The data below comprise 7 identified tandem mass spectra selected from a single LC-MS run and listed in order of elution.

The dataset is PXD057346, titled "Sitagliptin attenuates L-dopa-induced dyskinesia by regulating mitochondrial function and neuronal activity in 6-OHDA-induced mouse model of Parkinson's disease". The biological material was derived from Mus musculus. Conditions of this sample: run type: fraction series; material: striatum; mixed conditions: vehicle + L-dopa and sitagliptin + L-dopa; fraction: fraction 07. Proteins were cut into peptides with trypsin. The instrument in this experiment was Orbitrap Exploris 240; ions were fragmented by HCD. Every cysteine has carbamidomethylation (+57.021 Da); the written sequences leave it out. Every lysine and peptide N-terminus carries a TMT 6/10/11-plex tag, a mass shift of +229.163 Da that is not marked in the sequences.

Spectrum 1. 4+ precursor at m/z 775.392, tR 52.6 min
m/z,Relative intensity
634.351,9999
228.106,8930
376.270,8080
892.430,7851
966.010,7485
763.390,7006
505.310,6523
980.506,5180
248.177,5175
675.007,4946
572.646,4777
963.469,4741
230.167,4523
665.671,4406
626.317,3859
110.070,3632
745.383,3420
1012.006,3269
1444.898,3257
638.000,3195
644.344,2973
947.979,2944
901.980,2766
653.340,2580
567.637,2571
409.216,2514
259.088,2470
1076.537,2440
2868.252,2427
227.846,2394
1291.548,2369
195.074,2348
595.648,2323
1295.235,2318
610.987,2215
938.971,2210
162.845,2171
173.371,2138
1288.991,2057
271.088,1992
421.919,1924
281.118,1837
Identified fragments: y1 = 376.270, y2 = 505.310, y3 = 634.351, y4 = 763.390, y5 = 892.430, y6 = 963.469, b12++ = 947.979, b13++ = 1012.006, b13+++ = 675.007, y4-H2O = 745.383, b12-H2O++ = 938.971, cleaved tag = 230.167
Best hit: KLM(+15.99)EDRIAECSSQLAEEEEK
Probability correct: 90%
Matched intensity: 40%

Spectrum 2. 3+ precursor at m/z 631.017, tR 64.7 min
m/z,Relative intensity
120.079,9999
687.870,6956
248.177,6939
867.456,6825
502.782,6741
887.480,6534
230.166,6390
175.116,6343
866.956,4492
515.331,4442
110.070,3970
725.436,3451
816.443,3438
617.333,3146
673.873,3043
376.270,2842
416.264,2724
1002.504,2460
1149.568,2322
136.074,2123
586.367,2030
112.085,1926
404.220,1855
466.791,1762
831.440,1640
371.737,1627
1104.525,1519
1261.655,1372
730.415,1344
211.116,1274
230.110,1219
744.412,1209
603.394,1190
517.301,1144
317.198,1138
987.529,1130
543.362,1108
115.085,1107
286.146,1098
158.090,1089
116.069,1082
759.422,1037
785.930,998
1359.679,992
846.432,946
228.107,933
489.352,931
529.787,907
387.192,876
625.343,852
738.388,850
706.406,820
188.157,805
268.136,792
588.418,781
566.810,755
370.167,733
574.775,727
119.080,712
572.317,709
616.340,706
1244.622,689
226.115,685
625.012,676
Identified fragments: y1 = 175.116, y3 = 404.220, y4 = 517.301, y6 = 759.422, y7 = 816.443, y8 = 887.480, y9 = 1002.504, y10 = 1149.568, y13++ = 738.388, b1 = 317.198, b2 = 416.264, b3 = 515.331, b4 = 586.367, b5++ = 371.737, b7++ = 502.782, b9++ = 566.810, b10 = 1261.655, b11++ = 687.870, b12++ = 744.412, y1-NH3 = 158.090, y2-NH3 = 286.146, y3-NH3 = 387.192, y12-NH3 = 1359.679, b5-NH3 = 725.436, b7-NH3 = 987.529, b8-NH3++ = 529.787, b10-NH3 = 1244.622, b13-H2O++ = 785.930, precursor-H2O+++ = 625.012, precursor-NH3+++ = 625.343, internal-TQ = 230.110, R-NH3 immonium = 112.085, F immonium = 120.079, cleaved tag = 230.166
Best hit: SVVARFDAGELITQR
Probability correct: 99%
Matched intensity: 61%

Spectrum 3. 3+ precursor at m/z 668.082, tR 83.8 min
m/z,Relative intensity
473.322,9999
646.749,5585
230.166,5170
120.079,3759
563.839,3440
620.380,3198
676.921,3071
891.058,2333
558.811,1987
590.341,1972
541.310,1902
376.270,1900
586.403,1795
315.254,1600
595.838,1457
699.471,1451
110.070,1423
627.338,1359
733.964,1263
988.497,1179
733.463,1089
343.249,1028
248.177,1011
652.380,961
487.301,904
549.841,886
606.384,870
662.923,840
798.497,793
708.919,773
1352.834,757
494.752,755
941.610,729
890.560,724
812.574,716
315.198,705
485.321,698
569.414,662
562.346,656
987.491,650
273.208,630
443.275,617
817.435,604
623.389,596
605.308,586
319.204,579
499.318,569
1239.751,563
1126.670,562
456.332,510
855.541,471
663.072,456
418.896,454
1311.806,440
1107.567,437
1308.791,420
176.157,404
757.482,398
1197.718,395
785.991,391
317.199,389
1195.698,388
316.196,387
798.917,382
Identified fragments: y1 = 376.270, y2 = 473.322, y3 = 586.403, y5 = 812.574, y6 = 941.610, y8++ = 699.471, b1 = 343.249, b3 = 605.308, b6++ = 595.838, b7++ = 652.380, b8++ = 708.919, b3-CH4SO = 541.310, b6-CH4SO = 1126.670, b7-CH4SO = 1239.751, b8-CH4SO = 1352.834, a1 = 315.254, precursor-CH4SO+++ = 646.749, cleaved tag = 230.166
Best hit: LM(+15.99)DKVELLLPK
Probability correct: 99%
Matched intensity: 45%

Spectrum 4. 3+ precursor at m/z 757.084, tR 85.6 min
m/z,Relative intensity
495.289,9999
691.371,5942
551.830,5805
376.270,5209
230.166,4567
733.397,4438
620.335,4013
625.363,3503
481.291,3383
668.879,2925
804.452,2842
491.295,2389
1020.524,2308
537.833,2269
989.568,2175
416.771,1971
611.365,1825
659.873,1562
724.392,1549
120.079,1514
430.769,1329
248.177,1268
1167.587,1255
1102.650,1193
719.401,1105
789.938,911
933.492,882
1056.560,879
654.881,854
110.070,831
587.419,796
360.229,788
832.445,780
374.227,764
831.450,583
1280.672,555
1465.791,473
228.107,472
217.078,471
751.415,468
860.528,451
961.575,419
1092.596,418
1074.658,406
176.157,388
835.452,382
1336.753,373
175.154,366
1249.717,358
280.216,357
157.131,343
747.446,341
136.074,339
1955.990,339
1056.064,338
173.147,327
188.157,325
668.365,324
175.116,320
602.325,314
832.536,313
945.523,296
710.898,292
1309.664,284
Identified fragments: y1 = 376.270, y2 = 491.295, y3 = 620.335, y4 = 691.371, y5 = 804.452, y6 = 933.492, y7 = 1020.524, y8 = 1167.587, y9 = 1280.672, b1 = 587.419, b2 = 747.446, b2++ = 374.227, b3 = 860.528, b3++ = 430.769, b4 = 989.568, b4++ = 495.289, b5 = 1102.650, b5++ = 551.830, b6 = 1249.717, b6++ = 625.363, b7 = 1336.753, b7++ = 668.879, b8 = 1465.791, b8++ = 733.397, b9++ = 789.938, y3-H2O = 602.325, b7-H2O++ = 659.873, b8-H2O++ = 724.392, a3 = 832.536, a4 = 961.575, a5 = 1074.658, internal-SE = 217.078, F immonium = 120.079, cleaved tag = 230.166
Best hit: KCLELFSELAEDK
Probability correct: 99%
Matched intensity: 76%

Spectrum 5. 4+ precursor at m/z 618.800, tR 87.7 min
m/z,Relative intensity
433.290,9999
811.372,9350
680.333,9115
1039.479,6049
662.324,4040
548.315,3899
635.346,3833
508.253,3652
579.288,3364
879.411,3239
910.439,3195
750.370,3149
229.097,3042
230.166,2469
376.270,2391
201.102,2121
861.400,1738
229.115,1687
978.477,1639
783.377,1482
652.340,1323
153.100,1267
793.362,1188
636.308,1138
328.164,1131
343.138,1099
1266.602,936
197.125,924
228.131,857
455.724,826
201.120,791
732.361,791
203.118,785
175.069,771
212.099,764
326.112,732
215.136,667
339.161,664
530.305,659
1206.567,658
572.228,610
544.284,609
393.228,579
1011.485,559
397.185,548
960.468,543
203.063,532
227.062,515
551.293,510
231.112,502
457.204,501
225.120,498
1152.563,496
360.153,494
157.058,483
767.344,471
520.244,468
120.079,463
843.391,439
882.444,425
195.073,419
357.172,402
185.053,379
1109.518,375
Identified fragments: y1 = 376.270, y2 = 433.290, y3 = 548.315, y4 = 635.346, y5 = 750.370, y6 = 879.411, y7 = 978.477, y8 = 1109.518, y9 = 1206.567, b1 = 393.228, b2 = 508.253, b3 = 579.288, b4 = 680.333, b5 = 811.372, b6 = 910.439, b7 = 1039.479, b8 = 1152.563, b9 = 1266.602, y3-H2O = 530.305, y5-H2O = 732.361, y6-H2O = 861.400, y7-H2O = 960.468, b4-H2O = 662.324, b5-H2O = 793.362, a3 = 551.293, a4 = 652.340, a5 = 783.377, a6 = 882.444, a7 = 1011.485, internal-DS-CO = 175.069, internal-DS-H2O = 185.053, internal-PM-CO = 201.102, internal-VE-CO = 201.120, internal-DS = 203.063, internal-MV-CO = 203.118, internal-NP = 212.099, internal-IN = 228.131, internal-PM = 229.097, internal-VE = 229.115, internal-MV = 231.112, internal-PMV = 328.164, internal-EIN-H2O = 339.161, internal-NPM = 343.138, internal-EIN = 357.172, internal-MVE = 360.153, internal-PMVE = 457.204, internal-PMVED = 572.228, cleaved tag = 230.166
Best hit: YDATMVEINPMVEDSDGK
Probability correct: 99%
Matched intensity: 90%

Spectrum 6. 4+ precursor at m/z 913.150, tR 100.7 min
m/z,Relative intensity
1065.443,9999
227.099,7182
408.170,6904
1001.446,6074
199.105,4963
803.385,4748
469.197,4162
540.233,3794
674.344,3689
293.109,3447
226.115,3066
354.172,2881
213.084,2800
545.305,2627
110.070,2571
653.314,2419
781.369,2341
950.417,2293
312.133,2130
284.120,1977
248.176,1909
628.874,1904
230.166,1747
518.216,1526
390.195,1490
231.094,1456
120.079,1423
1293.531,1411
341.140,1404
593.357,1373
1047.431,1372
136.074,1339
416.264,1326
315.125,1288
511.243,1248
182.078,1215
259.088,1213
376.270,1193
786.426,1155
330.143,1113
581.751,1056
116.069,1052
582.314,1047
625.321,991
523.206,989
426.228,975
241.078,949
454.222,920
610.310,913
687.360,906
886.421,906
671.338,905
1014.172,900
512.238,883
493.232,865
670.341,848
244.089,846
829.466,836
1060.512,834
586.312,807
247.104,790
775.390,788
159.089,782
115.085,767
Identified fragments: y1 = 182.078, y3 = 408.170, b2 = 416.264, b3 = 545.305, b4 = 674.344, b5 = 803.385, b6 = 950.417, b7 = 1065.443, b9 = 1293.531, y2-H2O = 293.109, y4-H2O = 518.216, b6-CH4SO = 886.421, b7-CH4SO = 1001.446, b7-H2O = 1047.431, a5 = 775.390, internal-DAG = 244.089, internal-APD = 284.120, internal-PMT-H2O = 312.133, internal-QDA = 315.125, internal-PMT = 330.143, internal-PDAG = 341.140, internal-PQQ = 354.172, internal-PDAGL = 454.222, internal-PQQD = 469.197, internal-PDAGLG = 511.243, internal-PQQDA = 540.233, internal-PQQDAI = 653.314, Y immonium = 136.074, cleaved tag = 230.166
Best hit: SVEEEM(+15.99)DPMTEEEAPDAGLGVPQQDAIQPEY
Probability correct: 90%
Matched intensity: 58%

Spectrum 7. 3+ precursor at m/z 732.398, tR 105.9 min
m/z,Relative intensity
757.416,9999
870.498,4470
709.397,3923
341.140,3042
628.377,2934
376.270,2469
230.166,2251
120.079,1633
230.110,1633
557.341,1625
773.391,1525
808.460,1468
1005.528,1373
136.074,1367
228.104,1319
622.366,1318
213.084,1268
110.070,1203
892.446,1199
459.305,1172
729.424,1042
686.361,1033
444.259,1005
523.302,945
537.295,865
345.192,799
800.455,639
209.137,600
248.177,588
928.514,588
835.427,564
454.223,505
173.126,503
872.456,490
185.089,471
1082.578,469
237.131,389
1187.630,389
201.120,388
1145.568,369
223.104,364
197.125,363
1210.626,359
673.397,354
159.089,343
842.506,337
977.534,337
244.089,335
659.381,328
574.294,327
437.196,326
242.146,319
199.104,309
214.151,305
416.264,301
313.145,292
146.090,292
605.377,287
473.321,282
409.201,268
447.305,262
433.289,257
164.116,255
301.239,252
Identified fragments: y1 = 376.270, y2 = 523.302, y3 = 686.361, y4 = 773.391, y5 = 872.456, b1 = 345.192, b2 = 444.259, b3 = 557.341, b4 = 628.377, b5 = 757.416, b6 = 870.498, b8 = 1082.578, b9 = 1210.626, y2-CH4SO = 459.305, y3-CH4SO = 622.366, y4-CH4SO = 709.397, y5-CH4SO = 808.460, a2 = 416.264, a5 = 729.424, a6 = 842.506, internal-PD-CO = 185.089, internal-PD = 213.084, internal-QL-CO = 214.151, internal-QL = 242.146, internal-DQ = 244.089, internal-PDQ = 341.140, internal-IPDQ = 454.223, Y immonium = 136.074, cleaved tag = 230.166
Best hit: DVLAEIPDQLVSYM(+15.99)K
Probability correct: 99%
Matched intensity: 71%